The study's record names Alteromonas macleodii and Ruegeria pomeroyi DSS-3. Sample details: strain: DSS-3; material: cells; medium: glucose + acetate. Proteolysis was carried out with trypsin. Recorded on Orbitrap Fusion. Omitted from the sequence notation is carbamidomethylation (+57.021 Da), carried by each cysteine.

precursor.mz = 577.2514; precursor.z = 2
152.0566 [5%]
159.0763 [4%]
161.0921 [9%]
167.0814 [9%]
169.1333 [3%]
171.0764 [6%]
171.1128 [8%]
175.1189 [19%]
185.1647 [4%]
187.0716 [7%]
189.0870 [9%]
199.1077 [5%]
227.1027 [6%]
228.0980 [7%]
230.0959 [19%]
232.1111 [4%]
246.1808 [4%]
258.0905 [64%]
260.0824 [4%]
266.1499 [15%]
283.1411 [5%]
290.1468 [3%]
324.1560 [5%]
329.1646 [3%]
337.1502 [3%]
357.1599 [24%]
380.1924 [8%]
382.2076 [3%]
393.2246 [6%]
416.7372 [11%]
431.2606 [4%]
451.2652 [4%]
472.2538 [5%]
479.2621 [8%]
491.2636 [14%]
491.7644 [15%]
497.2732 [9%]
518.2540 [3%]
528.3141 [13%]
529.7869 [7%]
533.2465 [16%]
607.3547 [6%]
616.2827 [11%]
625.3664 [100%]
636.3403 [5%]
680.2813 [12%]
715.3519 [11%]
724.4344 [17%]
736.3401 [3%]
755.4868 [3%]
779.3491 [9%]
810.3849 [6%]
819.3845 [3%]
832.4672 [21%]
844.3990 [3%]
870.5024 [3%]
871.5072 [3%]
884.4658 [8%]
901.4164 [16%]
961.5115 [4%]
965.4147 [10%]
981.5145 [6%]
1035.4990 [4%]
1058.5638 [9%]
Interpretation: STGEVM[+15.9949]GWDR (confidence 0.99)
PTMs: oxidation on M6 | Theoretical neutral mass: 1152.4870 Da | Precursor error: +1.1 ppm | Protein match: Carbamoyl phosphate synthase large chain (carB, Q5LUX9) | Residues: 965-974 | Taxon: Ruegeria pomeroyi
Ion assignments: 161.0921 [a2] | 171.0764 [b2-18] | 175.1189 [y1] | 189.0870 [b2] | 228.0980 [b3-18] | 290.1468 [y2] | 533.2465 [y4] | 616.2827 [y5-64] | 680.2813 [y5] | 715.3519 [y6-64] | 779.3491 [y6] | 844.3990 [y7-64] | 901.4164 [y8-64] | 965.4147 [y8]
Further peaks fit a co-eluting peptide: AVPCVPPGQVK (2+), giving 171.1128 [b2] | 246.1808 [y2] | 431.2606 [y4] | 528.3141 [y5] | 625.3664 [y6] | 724.4344 [y7] | 884.4658 [y8] | 981.5145 [y9]